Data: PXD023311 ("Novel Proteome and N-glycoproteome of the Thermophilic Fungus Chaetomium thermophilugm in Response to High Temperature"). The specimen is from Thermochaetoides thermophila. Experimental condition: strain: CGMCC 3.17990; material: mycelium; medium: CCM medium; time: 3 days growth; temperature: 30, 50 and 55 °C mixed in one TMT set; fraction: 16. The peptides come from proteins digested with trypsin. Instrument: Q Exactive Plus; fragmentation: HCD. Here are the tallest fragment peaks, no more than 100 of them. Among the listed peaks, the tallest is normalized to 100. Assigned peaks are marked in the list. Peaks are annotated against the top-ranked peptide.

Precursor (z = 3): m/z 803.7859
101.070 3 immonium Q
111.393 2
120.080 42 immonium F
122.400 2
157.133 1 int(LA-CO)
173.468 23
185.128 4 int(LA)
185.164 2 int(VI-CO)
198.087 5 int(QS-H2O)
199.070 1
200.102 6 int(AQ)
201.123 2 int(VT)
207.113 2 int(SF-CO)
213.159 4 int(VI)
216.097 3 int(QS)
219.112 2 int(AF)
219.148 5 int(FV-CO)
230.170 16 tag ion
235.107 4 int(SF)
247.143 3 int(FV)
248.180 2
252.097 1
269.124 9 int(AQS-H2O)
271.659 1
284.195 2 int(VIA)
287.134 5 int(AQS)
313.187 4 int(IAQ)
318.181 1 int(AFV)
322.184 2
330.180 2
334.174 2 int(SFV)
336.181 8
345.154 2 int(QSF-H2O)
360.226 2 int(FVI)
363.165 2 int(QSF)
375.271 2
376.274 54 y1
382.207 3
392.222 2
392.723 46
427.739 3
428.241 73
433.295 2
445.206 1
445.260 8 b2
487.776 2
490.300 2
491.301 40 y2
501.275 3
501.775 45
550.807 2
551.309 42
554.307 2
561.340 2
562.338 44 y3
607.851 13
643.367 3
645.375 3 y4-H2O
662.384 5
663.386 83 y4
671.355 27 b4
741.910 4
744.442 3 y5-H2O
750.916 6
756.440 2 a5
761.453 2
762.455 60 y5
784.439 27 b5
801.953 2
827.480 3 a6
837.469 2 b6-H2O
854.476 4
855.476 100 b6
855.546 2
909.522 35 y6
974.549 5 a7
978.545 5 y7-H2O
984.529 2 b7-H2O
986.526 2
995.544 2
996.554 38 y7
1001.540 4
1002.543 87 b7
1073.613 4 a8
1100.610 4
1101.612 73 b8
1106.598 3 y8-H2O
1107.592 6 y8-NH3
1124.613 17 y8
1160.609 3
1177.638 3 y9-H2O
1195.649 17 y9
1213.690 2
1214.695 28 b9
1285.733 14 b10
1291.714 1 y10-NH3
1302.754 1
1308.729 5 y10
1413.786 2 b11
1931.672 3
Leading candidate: [TMT6plex]-TNPELAFVIAQSFVTADK[TMT6plex] (0.99)
Modified residues: a TMT 6/10/11-plex tag on the N-terminus and a TMT 6/10/11-plex tag on K18
Calculated mass: 2408.3357 Da
Precursor mass error: +0.1 ppm
Matched intensity: 73%
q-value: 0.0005
Protein match: Galactokinase (CTHT_0031320, G0S4K4)
Protein positions: 244-261
Protein's organism: Chaetomium thermophilum
Order taken from the database: T1-N2, P3-E4